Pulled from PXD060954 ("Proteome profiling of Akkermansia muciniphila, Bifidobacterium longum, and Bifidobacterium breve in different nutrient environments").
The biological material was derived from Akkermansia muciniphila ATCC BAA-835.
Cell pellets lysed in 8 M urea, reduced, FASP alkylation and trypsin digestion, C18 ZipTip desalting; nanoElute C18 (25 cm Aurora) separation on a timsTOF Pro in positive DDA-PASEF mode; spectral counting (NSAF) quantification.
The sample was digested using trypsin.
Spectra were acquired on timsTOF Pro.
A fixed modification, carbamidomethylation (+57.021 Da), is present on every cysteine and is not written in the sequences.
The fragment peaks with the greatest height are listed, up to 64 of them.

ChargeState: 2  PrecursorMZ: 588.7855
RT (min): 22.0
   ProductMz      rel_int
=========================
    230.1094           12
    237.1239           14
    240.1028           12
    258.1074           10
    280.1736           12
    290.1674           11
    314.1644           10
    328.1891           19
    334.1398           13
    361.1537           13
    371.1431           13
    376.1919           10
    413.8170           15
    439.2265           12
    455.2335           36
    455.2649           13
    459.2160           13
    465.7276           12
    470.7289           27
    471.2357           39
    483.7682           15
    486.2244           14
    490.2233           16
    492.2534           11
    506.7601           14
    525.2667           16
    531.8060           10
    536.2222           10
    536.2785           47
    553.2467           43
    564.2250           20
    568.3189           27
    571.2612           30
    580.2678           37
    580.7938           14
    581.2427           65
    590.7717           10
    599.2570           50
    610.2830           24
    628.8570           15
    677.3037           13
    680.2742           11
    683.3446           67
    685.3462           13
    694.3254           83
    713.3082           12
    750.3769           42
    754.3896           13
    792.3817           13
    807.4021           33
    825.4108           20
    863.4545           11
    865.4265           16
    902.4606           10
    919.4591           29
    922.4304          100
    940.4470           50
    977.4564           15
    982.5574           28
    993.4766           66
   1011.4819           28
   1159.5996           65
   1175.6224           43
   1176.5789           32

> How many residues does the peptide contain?
10 residues long.

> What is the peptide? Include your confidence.
EQFGHILDAF [98%]

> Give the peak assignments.
mz,ion
230.1094,a2
237.1239,y2
258.1074,b2
334.1398,y3-18
470.7289,b8^2
571.2612,a5
580.2678,parent-17^2
581.2427,b5-18
599.2570,b5
694.3254,b6-18
754.3896,y7-18
807.4021,b7-18
825.4108,b7
919.4591,y8
922.4304,b8-18
940.4470,b8
993.4766,b9-18
1011.4819,b9